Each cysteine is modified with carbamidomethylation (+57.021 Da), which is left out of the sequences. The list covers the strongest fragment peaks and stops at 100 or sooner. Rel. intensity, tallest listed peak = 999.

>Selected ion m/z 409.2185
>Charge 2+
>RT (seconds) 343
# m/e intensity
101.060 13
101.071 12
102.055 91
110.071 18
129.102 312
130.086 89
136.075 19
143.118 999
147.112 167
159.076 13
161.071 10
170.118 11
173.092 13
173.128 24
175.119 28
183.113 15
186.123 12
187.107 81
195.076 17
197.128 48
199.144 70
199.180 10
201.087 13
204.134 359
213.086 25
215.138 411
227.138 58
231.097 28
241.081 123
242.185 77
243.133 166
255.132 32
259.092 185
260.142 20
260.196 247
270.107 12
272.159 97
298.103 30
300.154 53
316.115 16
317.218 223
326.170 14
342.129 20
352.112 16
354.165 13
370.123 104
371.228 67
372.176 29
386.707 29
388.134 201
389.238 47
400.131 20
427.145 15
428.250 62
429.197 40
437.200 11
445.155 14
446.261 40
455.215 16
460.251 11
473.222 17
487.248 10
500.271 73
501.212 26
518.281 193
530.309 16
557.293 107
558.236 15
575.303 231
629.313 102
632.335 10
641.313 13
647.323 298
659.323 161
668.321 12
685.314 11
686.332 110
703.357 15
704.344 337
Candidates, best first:
- EIEGEIK [moderate]
- IEEGEIK [very weak]
The peaks leave doubt about the order of one residue pair.
Observed mass: 816.422 Da
Ions assigned (first sequence):
147.11: y1
260.20: y2
389.24: y3
446.26: y4
575.30: y5
243.13: b2
372.18: b3
429.20: b4
558.24: b5
129.10: y1-H2O
130.09: y1-NH3
242.19: y2-H2O
371.23: y3-H2O
428.25: y4-H2O
557.29: y5-H2O
354.17: b3-H2O
102.06: a1
215.14: a2
298.10: int EGE-H2O
300.15: int IEG
316.12: int EGE

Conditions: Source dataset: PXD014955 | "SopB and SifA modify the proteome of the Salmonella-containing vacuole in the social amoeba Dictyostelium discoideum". Species in the dataset: Dictyostelium discoideum and Salmonella enterica subsp. enterica serovar Typhimurium str. 14028S. Vacuole-enriched fractions run on NuPAGE 4-12% gel, each lane cut into 10 slices, reduced, alkylated, in-gel trypsin digestion, C18 desalting; nano-LC (EASY-nLC 1000, 15 cm C18, 30 min gradient) on Q Exactive Plus, DDA top-10 HCD. Sample conditions: fraction: gel slice 3. Enzyme used for proteolysis: trypsin. Fragmentation = HCD.